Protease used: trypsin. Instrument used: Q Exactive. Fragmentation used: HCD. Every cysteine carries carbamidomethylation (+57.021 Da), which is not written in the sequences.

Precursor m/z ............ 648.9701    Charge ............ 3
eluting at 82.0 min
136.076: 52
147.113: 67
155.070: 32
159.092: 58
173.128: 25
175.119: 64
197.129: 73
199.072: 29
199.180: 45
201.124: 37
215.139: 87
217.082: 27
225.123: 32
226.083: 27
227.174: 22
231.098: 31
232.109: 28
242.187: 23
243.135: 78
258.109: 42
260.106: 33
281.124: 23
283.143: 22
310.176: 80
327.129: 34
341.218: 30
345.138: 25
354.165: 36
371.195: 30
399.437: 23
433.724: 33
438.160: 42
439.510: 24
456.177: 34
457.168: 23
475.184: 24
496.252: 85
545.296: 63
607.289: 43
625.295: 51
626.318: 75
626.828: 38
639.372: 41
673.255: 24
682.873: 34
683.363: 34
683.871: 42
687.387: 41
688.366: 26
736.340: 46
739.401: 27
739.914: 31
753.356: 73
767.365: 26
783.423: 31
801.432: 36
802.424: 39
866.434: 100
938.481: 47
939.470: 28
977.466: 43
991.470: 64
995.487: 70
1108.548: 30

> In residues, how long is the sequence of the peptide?
Number of residues: 15.

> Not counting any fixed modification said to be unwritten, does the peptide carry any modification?
No modifications to list.

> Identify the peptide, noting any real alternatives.
1. ENTEFSELELQEWYK: 0.99

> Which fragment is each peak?
136.08	immonium Y
147.11	y_1
159.09	immonium W
226.08	b_2-H2O
310.18	y_2
327.13	b_3-H2O
345.14	b_3
371.20	int(ELQ)
433.72	y_6++
456.18	b_4-H2O
496.25	y_3
607.29	y_4-H2O
625.30	y_4
736.34	y_5-NH3
753.36	y_5
866.43	y_6
977.47	y_7-H2O
995.49	y_7
1108.55	y_8

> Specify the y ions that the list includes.
y1, y2, y3, y4, y5, y6, y7 and y8.